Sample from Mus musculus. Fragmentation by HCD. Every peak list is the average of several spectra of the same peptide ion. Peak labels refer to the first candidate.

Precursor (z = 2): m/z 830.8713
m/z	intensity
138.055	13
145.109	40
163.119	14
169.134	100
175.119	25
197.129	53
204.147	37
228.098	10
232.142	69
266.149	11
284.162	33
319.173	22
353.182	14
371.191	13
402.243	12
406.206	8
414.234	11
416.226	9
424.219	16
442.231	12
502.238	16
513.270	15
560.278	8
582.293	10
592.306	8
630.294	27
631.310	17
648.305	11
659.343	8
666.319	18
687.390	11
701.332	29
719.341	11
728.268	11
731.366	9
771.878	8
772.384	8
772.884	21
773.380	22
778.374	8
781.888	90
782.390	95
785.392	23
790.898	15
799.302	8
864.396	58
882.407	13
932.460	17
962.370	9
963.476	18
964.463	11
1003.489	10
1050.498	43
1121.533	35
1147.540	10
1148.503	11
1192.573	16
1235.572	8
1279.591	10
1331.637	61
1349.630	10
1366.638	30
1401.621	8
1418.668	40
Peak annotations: y1 = 175.119; y3 = 402.243; y5 = 659.343; b1 = 232.142; b3 = 416.226; b5 = 560.278; b6 = 631.310; b7 = 778.374; y4-H2O = 513.270; y7-H3PO4 = 785.392; y8-H3PO4 = 932.460; y9-H3PO4 = 1003.489; y9-H3PO4^2 = 502.238; y11-H3PO4 = 1147.540; y13-H3PO4 = 1331.637; y13-H3PO4^2 = 666.319; a1 = 204.147; precursor-H3PO4^2 = 781.888; tag ion = 145.109; precursor-H3PO4^2 M+1 = 782.390
Peptide call: [+144.1021]-SPSGSAFGS[+79.9663]QENLR, probability 0.90
Molecular formula: C63[13C]3H106N20[15N]O27P
Calculated mass: 1659.7376 Da
Explained intensity: 41%
Order not fixed by the main ion series: P2-S3, G4-S5, G8-S9, Q10-E11, N12-L13